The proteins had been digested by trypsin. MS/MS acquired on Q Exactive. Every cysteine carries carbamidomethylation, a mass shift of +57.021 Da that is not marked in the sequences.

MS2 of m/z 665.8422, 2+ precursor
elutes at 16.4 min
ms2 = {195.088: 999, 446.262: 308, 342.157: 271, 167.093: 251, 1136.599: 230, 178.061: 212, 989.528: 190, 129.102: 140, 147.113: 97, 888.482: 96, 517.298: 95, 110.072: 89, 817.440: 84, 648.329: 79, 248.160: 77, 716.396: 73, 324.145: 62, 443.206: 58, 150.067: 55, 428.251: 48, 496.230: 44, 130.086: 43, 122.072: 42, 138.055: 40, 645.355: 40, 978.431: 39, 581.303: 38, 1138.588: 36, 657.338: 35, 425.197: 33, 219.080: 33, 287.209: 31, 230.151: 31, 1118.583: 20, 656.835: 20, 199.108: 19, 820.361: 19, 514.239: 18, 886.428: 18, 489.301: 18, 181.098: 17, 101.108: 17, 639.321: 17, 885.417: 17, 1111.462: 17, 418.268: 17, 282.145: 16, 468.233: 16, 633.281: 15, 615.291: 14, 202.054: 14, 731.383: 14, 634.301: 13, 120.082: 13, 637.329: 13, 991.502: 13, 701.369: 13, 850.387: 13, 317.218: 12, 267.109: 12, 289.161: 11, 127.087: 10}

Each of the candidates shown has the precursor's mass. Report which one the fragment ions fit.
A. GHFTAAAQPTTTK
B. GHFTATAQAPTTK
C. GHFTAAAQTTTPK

(B)
The matched b and y ions number 11 for A, 17 for B and 12 for C.

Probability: 0.99
Peak labels:
147.11: y1
248.16: y2
446.26: y4
517.30: y5
645.36: y6
716.40: y7
817.44: y8
888.48: y9
989.53: y10
1136.60: y11
637.33: y12^2
195.09: b2
342.16: b3
443.21: b4
514.24: b5
615.29: b6
885.42: b9
129.10: y1-H2O
130.09: y1-NH3
230.15: y2-H2O
428.25: y4-H2O
1118.58: y11-H2O
324.15: b3-H2O
425.20: b4-H2O
496.23: b5-H2O
167.09: a2
656.84: parent-H2O^2
181.10: internal PT-H2O
199.11: internal PT
101.11: immonium K
110.07: immonium H
120.08: immonium F
886.43: b9+i